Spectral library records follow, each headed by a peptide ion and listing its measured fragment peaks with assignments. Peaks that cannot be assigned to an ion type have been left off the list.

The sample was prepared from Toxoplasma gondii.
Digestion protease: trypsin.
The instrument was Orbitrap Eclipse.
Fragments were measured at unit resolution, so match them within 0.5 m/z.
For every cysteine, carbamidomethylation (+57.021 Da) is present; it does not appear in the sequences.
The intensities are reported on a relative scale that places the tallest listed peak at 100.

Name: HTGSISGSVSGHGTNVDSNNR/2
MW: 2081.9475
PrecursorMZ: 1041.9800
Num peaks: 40
175.13 12 y(1)
239.13 35 b(2)
365.20 15 b(4)-18
383.22 15 b(4)
468.30 11 a(5)
478.27 18 b(5)-18
490.32 86 y(4)
491.35 9 y(4) iso1
496.27 10 b(5)
565.42 8 b(6)-18
605.35 16 y(5)
704.48 8 y(6)
709.41 11 b(8)-18
727.41 9 b(8)
794.52 9 y(16)^2
808.58 11 b(9)-18
818.51 12 y(7)
826.53 11 b(9)
919.46 11 y(8)
923.15 19 y(19)^2
970.51 8 b(11)
973.76 20 y(20)^2
976.59 38 y(9)
977.60 30 y(9) iso1
1033.31 100 precursor-18^2
1107.64 9 b(12)
1113.62 15 y(10)
1170.65 20 y(11)
1257.65 42 y(12)
1258.63 13 y(12) iso1
1356.76 13 y(13)
1443.84 8 y(14)
1500.85 23 y(15)
1501.85 8 y(15) iso1
1587.86 34 y(16)
1588.85 17 y(16) iso1
1593.92 12 b(17)
1700.98 8 y(17)
1845.03 14 y(19)
1845.98 10 y(19) iso1
Conf.: 99%